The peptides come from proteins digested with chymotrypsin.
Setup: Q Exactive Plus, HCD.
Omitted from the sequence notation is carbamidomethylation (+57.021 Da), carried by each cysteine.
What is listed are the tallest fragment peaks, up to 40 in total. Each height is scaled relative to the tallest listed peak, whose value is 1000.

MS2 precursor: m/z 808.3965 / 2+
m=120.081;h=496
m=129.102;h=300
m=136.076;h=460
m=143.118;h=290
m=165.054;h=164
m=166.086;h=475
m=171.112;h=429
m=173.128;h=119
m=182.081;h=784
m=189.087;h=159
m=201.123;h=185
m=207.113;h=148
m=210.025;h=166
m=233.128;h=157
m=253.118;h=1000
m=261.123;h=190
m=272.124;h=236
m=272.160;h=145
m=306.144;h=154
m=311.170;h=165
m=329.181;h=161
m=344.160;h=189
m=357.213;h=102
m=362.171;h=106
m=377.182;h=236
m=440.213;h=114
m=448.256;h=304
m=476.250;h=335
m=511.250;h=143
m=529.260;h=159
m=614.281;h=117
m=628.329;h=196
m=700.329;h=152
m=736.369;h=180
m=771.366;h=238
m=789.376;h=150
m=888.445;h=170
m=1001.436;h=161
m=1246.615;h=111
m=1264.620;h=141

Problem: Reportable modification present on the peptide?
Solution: Nope.

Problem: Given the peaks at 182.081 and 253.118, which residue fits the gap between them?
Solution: With a residue mass of 71.037, alanine (A) matches the gap of 71.037.

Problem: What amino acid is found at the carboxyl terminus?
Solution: Y (tyrosine).

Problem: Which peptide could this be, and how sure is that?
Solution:
#1 AVTGFPYPTTGTAVAY [fairly high, 90%]

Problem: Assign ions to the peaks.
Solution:
* 253.118 = y2
* 182.081 = y1
* 120.081 = F immonium
* 136.076 = Y immonium
* 171.112 = b2
* 476.250 = b5
* 448.256 = a5
* 143.118 = a2
* 261.123 = int PY
* 344.160 = int YPT-H2O
* 201.123 = int VT
* 736.369 = b7
* 311.170 = b4-H2O
* 329.181 = b4
* 529.260 = int PTTGTA
* 233.128 = int PY-CO
* 306.144 = int TGF
* 272.160 = b3
* 1264.620 = b13
* 173.128 = int VT-CO
* 1246.615 = b13-H2O
* 362.171 = int YPT